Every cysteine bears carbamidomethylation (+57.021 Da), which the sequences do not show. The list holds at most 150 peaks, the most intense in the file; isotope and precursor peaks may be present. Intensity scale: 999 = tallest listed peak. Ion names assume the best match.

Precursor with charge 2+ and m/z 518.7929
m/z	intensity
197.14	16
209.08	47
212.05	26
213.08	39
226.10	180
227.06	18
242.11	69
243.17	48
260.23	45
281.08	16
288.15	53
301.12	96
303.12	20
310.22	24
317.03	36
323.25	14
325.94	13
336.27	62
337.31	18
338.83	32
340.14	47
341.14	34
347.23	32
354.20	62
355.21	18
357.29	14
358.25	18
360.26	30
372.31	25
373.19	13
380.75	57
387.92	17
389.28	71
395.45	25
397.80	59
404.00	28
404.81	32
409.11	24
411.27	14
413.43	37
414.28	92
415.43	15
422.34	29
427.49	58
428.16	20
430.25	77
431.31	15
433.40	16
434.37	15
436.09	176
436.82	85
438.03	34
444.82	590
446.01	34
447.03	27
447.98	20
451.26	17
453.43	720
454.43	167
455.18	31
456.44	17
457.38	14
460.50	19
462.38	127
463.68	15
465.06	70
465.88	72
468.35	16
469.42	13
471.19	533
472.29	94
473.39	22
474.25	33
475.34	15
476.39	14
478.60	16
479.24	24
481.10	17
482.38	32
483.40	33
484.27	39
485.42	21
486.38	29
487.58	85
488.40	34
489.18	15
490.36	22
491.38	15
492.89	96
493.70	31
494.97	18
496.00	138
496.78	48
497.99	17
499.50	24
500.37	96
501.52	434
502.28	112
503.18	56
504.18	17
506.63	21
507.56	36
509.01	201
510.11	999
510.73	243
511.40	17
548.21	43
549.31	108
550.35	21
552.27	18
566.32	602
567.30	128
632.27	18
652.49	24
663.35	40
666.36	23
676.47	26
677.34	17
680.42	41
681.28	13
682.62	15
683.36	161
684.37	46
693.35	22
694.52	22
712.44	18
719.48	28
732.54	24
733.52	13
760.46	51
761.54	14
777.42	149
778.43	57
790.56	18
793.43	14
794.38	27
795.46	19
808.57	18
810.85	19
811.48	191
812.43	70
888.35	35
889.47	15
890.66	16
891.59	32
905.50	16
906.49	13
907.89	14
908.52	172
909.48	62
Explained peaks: y2 +QL = 260.23 | y4 +PN = 471.19 | y6 +PD = 683.36 | y7 +K = 811.48 | y8 +P = 908.52 | b2 +KP = 226.10 | b3 +K = 354.20 | b5 +PD = 566.32 | b6 +P = 663.35 | b7 +N = 777.42 | b8^2 +Q = 453.43 | y2-H2O = 242.11 | y7-NH3 = 794.38 | b2-NH3 = 209.08 | b3-H2O = 336.27 | b5-NH3 = 549.31 | b7-NH3 = 760.46 | precursor-H2O^2 = 510.11 | precursor-NH3^2 = 510.73 | b3 iso1 = 355.21 | y4 iso1 = 472.29 | b5-NH3 iso1 = 550.35 | b5 iso1 = 567.30 | y6 iso1 = 684.37 | b7-NH3 iso1 = 761.54 | b7 iso1 = 778.43 | y7 iso1 = 812.43 | y8 iso1 = 909.48
Top hit: KPKPDPNQL [0.99]
Modifications: none; Monoisotopic mass: 1035.5713 Da; Intensity explained: 48%; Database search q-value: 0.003; Source protein: Branched-chain-amino-acid aminotransferase 2 (ilvK, P39576); Protein positions: 15-23; Neutral mass: 1035.571 Da; Order taken from the database: P4-D5

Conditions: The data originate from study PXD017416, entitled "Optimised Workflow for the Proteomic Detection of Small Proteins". Sample from Bacillus subtilis subsp. subtilis str. 168. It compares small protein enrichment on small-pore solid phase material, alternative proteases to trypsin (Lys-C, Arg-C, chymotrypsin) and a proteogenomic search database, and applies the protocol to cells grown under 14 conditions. Experimental condition: strain: 168 trp+; material: cells (intracellular proteins); extract: Lys-C digest; method: LTQ Orbitrap Elite, CID. Protein digestion was performed with trypsin. The spectra were recorded with CID fragmentation. Fragments were measured at unit resolution, so match them within 0.5 m/z.